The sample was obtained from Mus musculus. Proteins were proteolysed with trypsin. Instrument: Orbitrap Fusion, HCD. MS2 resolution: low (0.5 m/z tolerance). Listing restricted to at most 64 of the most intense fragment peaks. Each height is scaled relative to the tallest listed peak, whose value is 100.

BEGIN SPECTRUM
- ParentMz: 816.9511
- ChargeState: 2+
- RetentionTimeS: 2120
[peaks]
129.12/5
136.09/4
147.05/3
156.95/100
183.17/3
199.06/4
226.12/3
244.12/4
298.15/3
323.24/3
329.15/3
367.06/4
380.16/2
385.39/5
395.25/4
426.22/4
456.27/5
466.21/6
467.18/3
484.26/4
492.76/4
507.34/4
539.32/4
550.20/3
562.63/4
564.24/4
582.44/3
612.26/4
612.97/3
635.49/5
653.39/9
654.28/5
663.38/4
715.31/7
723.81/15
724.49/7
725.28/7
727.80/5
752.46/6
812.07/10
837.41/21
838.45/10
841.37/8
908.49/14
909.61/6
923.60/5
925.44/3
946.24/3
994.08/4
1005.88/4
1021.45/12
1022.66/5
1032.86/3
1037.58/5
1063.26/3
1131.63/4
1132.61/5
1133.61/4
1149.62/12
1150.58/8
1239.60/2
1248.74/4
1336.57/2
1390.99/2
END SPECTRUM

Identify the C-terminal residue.
Lysine, K.

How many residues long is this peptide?
The peptide is 16 residues long.

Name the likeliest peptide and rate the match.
{"ADPTVQLAPSPPKSPK": "near certain, 99%"}

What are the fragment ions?
mz,ion
129.12,y1-H2O
147.05,y1
226.12,y2-H2O
244.12,y2
367.06,b4-H2O
456.27,a5
466.21,b5-H2O
484.26,b5
539.32,y5-NH3
612.26,b6
653.39,y6
654.28,y6 iso1
723.81,y14^2
725.28,b7
837.41,y8
838.45,y8 iso1
908.49,y9
909.61,y9 iso1
1021.45,y10
1131.63,y11-H2O
1132.61,y11-NH3
1133.61,y11-NH3 iso1
1149.62,y11
1150.58,y11 iso1
1248.74,y12